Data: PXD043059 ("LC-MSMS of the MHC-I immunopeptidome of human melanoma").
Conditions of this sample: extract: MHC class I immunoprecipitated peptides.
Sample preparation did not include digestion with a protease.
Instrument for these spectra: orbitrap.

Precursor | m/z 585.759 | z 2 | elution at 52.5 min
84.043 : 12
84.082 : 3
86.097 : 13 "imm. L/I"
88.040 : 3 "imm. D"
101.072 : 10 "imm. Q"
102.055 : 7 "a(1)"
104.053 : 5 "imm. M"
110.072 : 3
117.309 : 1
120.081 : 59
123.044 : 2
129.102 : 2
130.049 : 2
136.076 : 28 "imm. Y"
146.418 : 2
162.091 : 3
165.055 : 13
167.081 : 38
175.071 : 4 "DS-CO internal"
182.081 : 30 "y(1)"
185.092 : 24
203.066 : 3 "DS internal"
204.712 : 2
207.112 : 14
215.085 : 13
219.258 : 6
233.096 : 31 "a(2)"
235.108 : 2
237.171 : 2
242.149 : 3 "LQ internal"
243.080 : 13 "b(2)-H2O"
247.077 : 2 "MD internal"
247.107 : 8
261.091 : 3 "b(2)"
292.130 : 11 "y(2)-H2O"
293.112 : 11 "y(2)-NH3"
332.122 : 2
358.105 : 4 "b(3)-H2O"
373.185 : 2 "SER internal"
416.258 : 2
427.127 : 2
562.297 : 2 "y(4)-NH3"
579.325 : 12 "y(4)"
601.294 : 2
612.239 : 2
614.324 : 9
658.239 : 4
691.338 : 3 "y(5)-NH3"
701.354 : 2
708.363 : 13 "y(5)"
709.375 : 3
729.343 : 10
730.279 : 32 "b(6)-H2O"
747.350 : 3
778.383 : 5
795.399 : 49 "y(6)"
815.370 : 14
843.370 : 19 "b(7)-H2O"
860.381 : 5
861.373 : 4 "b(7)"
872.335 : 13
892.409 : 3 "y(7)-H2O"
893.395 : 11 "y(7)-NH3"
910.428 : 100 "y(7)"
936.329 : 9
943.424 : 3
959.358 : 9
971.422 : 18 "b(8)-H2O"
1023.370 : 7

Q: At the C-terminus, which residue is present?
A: Tyrosine, Y.

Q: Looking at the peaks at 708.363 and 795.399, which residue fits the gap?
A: A residue mass of 87.032, that of serine (S), matches the observed gap of 87.036.

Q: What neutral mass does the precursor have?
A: Multiplying (m/z − 1.00728) by 2 gives a neutral mass of 1169.503 Da.

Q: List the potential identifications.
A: EMDSERLQY (confidence 99%)

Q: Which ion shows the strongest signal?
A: The peak at m/z 910.428 is y(7): the last 7 residues (DSERLQY), charge 1+.